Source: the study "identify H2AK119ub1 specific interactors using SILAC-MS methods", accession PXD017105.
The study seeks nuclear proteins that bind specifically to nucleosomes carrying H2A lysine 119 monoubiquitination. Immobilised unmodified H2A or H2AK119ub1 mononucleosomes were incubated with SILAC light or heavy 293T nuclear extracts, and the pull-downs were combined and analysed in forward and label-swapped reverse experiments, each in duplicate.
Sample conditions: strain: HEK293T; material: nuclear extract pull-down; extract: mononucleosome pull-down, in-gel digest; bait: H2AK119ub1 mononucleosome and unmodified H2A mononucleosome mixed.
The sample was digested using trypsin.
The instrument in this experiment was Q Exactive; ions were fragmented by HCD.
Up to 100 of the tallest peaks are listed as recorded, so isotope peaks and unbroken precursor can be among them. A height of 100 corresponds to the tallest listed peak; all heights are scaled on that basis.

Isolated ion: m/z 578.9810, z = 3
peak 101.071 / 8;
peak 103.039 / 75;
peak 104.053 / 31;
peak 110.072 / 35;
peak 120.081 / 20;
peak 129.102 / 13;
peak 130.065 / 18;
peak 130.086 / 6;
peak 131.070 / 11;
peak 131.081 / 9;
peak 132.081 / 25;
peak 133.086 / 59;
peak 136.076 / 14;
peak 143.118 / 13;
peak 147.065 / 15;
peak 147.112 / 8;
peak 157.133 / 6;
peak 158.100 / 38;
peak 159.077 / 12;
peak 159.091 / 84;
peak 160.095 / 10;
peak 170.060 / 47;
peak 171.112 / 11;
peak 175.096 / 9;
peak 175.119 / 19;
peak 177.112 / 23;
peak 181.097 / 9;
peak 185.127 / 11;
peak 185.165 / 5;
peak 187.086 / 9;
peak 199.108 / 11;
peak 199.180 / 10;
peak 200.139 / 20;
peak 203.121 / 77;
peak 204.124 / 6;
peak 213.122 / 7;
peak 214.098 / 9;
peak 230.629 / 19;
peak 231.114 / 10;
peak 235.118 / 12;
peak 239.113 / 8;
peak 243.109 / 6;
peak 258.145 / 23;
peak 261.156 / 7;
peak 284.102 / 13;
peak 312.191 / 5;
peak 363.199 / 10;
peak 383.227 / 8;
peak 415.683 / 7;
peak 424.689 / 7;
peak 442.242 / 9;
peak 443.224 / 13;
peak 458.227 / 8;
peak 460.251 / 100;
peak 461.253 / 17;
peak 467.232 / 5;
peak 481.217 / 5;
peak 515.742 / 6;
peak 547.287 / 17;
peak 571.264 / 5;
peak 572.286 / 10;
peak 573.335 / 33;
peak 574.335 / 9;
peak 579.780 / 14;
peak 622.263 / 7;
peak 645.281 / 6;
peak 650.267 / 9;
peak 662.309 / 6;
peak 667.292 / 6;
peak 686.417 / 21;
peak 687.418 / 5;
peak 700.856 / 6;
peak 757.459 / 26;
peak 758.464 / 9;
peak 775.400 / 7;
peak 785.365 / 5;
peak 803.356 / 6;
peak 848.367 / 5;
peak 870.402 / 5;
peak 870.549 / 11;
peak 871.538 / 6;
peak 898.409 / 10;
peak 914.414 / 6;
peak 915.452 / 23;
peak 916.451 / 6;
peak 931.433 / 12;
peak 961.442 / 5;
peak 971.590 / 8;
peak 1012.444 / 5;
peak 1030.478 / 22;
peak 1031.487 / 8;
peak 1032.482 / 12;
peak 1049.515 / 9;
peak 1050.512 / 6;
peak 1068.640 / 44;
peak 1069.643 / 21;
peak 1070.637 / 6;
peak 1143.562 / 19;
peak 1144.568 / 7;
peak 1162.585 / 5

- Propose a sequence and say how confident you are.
  WNQTHPTIAILPTSR
How sure: 99%

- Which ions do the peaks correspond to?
  175.119: y1, 363.199: y3, 460.251: y4, 230.629: y4++, 573.335: y5, 686.417: y6, 757.459: y7, 870.549: y8, 971.590: y9, 1068.640: y10, 667.292: b5, 1049.515: b9, 1162.585: b10, 442.242: y4-H2O, 443.224: y4-NH3, 284.102: b2-NH3, 650.267: b5-NH3, 848.367: b7-NH3, 424.689: b7-NH3++, 961.442: b8-NH3, 1032.482: b9-NH3, 312.191: PTI internal, 383.227: PTIA internal, 481.217: NQTH internal, 101.071: Q immonium, 110.072: H immonium, 159.091: W immonium, 160.095: W immonium M+1, 461.253: y4 M+1, 574.335: y5 M+1, 687.418: y6 M+1, 758.464: y7 M+1, 1050.512: b9 M+1, 1069.643: y10 M+1, 1070.637: y10 M+2

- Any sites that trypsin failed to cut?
  Count: 0.

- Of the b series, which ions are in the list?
  b5, b9 and b10.